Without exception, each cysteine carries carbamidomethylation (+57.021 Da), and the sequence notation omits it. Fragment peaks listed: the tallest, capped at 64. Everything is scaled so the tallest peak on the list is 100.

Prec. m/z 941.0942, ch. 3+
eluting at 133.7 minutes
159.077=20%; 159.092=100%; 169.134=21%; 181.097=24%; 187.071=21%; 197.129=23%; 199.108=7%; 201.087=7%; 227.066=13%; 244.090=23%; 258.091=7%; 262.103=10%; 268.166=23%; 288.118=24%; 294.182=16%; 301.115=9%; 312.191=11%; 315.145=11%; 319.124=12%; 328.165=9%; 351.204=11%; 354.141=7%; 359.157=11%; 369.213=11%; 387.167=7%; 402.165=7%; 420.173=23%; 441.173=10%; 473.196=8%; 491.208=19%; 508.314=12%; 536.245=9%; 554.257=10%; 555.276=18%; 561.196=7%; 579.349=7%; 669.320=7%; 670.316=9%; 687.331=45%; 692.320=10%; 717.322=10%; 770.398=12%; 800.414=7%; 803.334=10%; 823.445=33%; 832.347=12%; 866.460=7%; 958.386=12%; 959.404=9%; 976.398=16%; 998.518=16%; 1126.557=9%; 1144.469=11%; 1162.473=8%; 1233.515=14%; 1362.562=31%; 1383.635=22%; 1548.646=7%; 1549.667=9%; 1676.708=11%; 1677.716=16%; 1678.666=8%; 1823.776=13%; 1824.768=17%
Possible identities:
1. TDHSLYDGSWAEWGAFPTLPVATGEN (prob. 0.99)
Modified residues: none; Bonds covered: 19 of 25; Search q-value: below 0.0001; Protein match: 3-mercaptopyruvate sulfurtransferase (SPO3719, Q5LM45); Residues: 259-284; Species: Ruegeria pomeroyi; Measured neutral mass: 2820.261 Da; Order not shown by the fragments: T1-H3, G8-S9, P17-T18, P20-V21, E25-N26
Peak identities:
m/z 159.08: internal TG
m/z 159.09: immonium W
m/z 169.13: internal PV-CO
m/z 181.10: internal PT-H2O
m/z 187.07: internal GE
m/z 197.13: internal PV
m/z 199.11: internal PT
m/z 201.09: internal AE
m/z 244.09: y2-H2O
m/z 262.10: y2
m/z 268.17: internal PVA
m/z 288.12: internal TGE
m/z 294.18: internal PTL-H2O
m/z 301.12: y3-H2O
m/z 312.19: internal PTL
m/z 315.15: internal WGA
m/z 319.12: y3
m/z 354.14: b3
m/z 359.16: internal ATGE
m/z 369.21: internal PVAT
m/z 387.17: internal WAE
m/z 402.17: y4-H2O
m/z 420.17: y4
m/z 441.17: b4
m/z 473.20: y5-H2O
m/z 491.21: y5
m/z 508.31: internal PTLPV
m/z 536.25: b5-H2O
m/z 554.26: b5
m/z 555.28: internal PVATGE
m/z 579.35: internal PTLPVA
m/z 669.32: y7-H2O
m/z 687.33: y7
m/z 717.32: b6
m/z 800.41: y8
m/z 803.33: b14++
m/z 832.35: b7
m/z 958.39: b9-H2O
m/z 976.40: b9
m/z 998.52: y10
m/z 1144.47: b10-H2O
m/z 1162.47: b10
m/z 1233.52: b11
m/z 1362.56: b12
m/z 1548.65: b13
m/z 1676.71: b15
m/z 1677.72: b15 M+1
m/z 1823.78: b16
m/z 1824.77: b16 M+1

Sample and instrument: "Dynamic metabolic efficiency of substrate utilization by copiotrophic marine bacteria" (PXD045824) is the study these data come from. Organisms in this study: Alteromonas macleodii and Ruegeria pomeroyi DSS-3. Sample details: strain: DSS-3; material: cells; medium: acetate. Digestion enzyme: trypsin. The instrument in this experiment was Orbitrap Fusion.